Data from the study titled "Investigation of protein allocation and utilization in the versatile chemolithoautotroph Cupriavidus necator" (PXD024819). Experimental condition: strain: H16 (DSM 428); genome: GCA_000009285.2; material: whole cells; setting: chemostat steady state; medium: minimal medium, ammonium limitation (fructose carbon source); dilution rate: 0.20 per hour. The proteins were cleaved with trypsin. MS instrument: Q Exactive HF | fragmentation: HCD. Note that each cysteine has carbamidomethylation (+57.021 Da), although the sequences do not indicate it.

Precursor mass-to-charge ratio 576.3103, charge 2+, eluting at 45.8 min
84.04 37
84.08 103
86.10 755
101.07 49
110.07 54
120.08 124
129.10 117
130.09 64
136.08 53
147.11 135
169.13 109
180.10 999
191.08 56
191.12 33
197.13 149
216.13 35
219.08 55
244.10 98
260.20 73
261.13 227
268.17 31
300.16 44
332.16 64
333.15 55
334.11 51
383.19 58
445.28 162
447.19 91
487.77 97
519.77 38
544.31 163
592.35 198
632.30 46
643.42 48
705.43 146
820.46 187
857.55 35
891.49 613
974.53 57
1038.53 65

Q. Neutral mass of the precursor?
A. Using (m/z − 1.00728) × 2, the mass is 1150.606 Da.

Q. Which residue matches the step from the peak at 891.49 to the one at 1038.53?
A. The gap comes to 147.04. The residue that fits is methionine (M) with oxidation, residue mass 147.04.

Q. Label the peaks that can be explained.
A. 147.11 [y1 +K] | 260.20 [y2 +I] | 445.28 [y4 +GQ] | 592.35 [y5 +F] | 705.43 [y6 +I] | 820.46 [y7 +D] | 891.49 [y8 +A] | 1038.53 [y9 +M(ox)] | 519.77 [y9 2+] | 261.13 [b2 +LM(ox)] | 332.16 [b3 +A] | 447.19 [b4 +D] | 129.10 [y1-H2O] | 130.09 [y1-NH3] | 974.53 [y9-CH4SO] | 487.77 [y9-CH4SO 2+] | 197.13 [b2-CH4SO] | 268.17 [b3-CH4SO] | 383.19 [b4-CH4SO] | 544.31 [precursor-CH4SO 2+] | 191.08 [M(ox)A-CO internal] | 219.08 [M(ox)A internal] | 300.16 [ADI internal] | 333.15 [FGQ internal] | 334.11 [M(ox)AD internal] | 84.04 [immonium Q-NH3] | 84.08 [immonium K-NH3] | 86.10 [immonium L/I] | 101.07 [immonium Q] | 120.08 [immonium F]

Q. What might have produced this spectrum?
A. LM(ox)ADIFGQIK - 99%

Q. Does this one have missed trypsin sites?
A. Count: 0.

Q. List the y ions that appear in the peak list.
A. y1, y2, y4, y5, y6, y7, y8 and y9.

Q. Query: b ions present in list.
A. b2, b3 and b4.